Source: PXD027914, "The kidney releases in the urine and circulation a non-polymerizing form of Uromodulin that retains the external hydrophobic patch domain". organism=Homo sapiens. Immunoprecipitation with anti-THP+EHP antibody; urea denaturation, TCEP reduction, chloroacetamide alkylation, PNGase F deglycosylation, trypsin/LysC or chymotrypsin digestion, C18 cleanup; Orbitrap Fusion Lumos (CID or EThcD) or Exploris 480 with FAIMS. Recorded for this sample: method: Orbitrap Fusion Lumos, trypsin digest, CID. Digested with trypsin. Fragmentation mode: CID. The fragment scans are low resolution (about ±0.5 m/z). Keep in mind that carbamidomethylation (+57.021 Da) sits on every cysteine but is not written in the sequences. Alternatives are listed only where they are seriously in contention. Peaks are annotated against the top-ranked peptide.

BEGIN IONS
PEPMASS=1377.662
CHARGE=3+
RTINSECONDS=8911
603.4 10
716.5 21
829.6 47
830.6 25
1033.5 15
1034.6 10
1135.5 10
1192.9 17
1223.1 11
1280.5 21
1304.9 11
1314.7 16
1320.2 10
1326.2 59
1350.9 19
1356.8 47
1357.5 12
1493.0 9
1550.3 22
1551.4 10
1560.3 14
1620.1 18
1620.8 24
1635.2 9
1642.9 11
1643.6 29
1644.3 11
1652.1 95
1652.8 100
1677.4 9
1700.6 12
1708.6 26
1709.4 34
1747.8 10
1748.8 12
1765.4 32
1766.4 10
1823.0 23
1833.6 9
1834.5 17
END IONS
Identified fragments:
1033.5,y9
1747.8,y15
1652.1,y28²⁺
1833.6,y31²⁺ +HLI
829.6,b8
1135.5,b20²⁺
1192.9,b21²⁺ +D
1642.9,y28-H2O²⁺
603.4,y5 or b6
716.5,y6 or b7
1708.6,b30²⁺ or y29²⁺
830.6,b8 iso1
1034.6,y9 iso1
1748.8,y15 iso1
Peptide matches:
1. GVPVLHLIPSPFPEVWHTM[Oxidation]DDNEENLDESTIDNLNK, probability 0.60